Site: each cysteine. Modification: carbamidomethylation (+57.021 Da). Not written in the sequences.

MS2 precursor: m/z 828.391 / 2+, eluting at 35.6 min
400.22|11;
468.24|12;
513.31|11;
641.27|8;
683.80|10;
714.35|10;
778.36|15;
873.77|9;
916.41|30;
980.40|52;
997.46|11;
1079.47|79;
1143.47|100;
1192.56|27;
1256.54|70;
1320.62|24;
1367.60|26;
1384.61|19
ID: TAVQLYSDYM(ox)SSFK (0.90)
Formula: C74H110N16O25S
Share of listed intensity explained: 90%
Order not shown by the fragments: T1-V3, S7-D8, Y9-M10, S11-K14
Ion assignments: 400.22 (b4+), 468.24 (y4+), 513.31 (b5+), 683.80 (y11-H2O++), 714.35 (y6-CH4SO+), 778.36 (y6+), 916.41 (y8-CH4SO+), 980.40 (y8+), 1079.47 (y9-CH4SO+), 1143.47 (y9+), 1256.54 (y10+), 1320.62 (y11-CH4SO+), 1367.60 (y11-NH3+), 1384.61 (y11+)

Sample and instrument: Sample from Arabidopsis thaliana. Conditions of this sample: strain: Col-0; time: 2.5 weeks growth; medium: soil, 16 hour photoperiod. For digestion, trypsin was used. Tandem mass spectra were obtained on Q Exactive.